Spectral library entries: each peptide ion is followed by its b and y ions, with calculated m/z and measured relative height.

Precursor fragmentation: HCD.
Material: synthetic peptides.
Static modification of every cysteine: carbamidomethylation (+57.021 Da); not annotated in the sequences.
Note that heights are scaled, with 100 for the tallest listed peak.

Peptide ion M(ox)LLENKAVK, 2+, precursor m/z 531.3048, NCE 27
147.11 | 25 <y1>
246.18 | 9 <y2>
261.13 | 34 <b2>
317.22 | 10 <y3>
374.21 | 28 <b3>
401.25 | 4 <y7++>
503.25 | 5 <b4>
559.36 | 19 <y5>
688.40 | 55 <y6>
745.39 | 3 <b6>
801.48 | 100 <y7>
816.43 | 5 <b7>
914.57 | 15 <y8>
915.50 | 13 <b8>

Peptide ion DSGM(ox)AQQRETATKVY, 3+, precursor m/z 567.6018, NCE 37
182.08 | 100 <y1>
203.07 | 57 <b2>
260.09 | 34 <b3>
281.15 | 62 <y2>
407.12 | 27 <b4>
409.24 | 26 <y3>
478.16 | 7 <b5>
484.26 | 18 <y8++>
510.29 | 11 <y4>
548.29 | 49 <y9++>
581.33 | 9 <y5>
612.32 | 15 <y10++>
647.84 | 32 <y11++>
682.38 | 4 <y6>
749.87 | 7 <y13++>
967.52 | 4 <y8>

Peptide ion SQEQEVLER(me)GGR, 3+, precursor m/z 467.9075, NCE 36
175.12 | 9 <y1>
216.10 | 31 <b2>
230.14 | 14 <y4++>
232.14 | 2 <y2>
289.16 | 14 <y3>
294.66 | 6 <y5++>
345.14 | 3 <b3>
351.21 | 21 <y6++>
400.74 | 34 <y7++>
459.28 | 2 <y4>
465.26 | 37 <y8++>
529.29 | 47 <y9++>
557.28 | 6 <b9++>
588.32 | 1 <y5>
593.81 | 100 <y10++>
657.84 | 3 <y11++>

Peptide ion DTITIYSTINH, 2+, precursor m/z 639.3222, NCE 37
156.08 | 65 <y1>
217.08 | 67 <b2>
270.12 | 100 <y2>
330.17 | 17 <b3>
383.20 | 23 <y3>
431.21 | 28 <b4>
484.25 | 22 <y4>
571.28 | 37 <y5>
734.35 | 60 <y6>
794.39 | 1 <b7>
847.43 | 18 <y7>
948.48 | 25 <y8>
1061.56 | 2 <y9>

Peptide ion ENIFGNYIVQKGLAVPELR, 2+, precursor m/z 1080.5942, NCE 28
244.09 | 18 <b2>
288.20 | 18 <y2>
357.18 | 18 <b3>
514.30 | 100 <y4>
613.37 | 18 <y5>
684.40 | 18 <y6>
828.98 | 18 <y15++>
838.37 | 9 <b7>
854.51 | 55 <y8>
902.51 | 27 <y16++>
959.05 | 18 <y17++>
982.60 | 27 <y9>
1110.66 | 36 <y10>
1209.73 | 36 <y11>
1322.82 | 18 <y12>
1646.89 | 9 <b15>